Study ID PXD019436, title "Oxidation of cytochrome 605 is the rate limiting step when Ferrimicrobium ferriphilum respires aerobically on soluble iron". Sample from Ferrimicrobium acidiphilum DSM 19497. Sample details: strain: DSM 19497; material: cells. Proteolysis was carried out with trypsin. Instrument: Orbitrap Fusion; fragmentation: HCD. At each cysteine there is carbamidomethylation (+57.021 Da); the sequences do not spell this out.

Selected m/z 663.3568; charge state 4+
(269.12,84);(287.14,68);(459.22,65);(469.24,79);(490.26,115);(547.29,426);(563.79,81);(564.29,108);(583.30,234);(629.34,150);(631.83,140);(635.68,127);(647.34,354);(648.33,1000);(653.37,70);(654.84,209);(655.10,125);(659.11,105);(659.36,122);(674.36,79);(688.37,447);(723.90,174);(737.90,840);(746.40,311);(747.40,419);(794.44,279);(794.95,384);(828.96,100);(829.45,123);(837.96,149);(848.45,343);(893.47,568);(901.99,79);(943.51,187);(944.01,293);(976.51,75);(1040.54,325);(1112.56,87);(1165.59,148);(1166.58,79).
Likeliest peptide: KGVVTEDAHIDPIVLSQTVTGSVER (very high, 99%)
Mods: none | Elemental formula: C114H192N32O40 | Calculated monoisotopic mass: 2649.3974 Da | Precursor error: +0.3 ppm | Intensity explained: 73% | Backbone bonds with an ion: 12 of 24 | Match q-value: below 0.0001
Fragment ions: y2-NH3 287.14 | b9 2+ 469.24 | y4 490.26 | y5 547.29 | b11 2+ 583.30 | y12-H2O 2+ 629.34 | b12 2+ 631.83 | y6 648.33 | b13 2+ 688.37 | b14 2+ 737.90 | y7 747.40 | b15 2+ 794.44 | b15 2+ iso1 794.95 | b16-H2O 2+ 828.96 | b16-NH3 2+ 829.45 | b16 2+ 837.96 | y8 848.45 | b17-NH3 2+ 893.47 | b17 2+ 901.99 | b18-H2O 2+ 943.51 | b18-H2O 2+ iso1 944.01 | y9 976.51 | b11 1165.59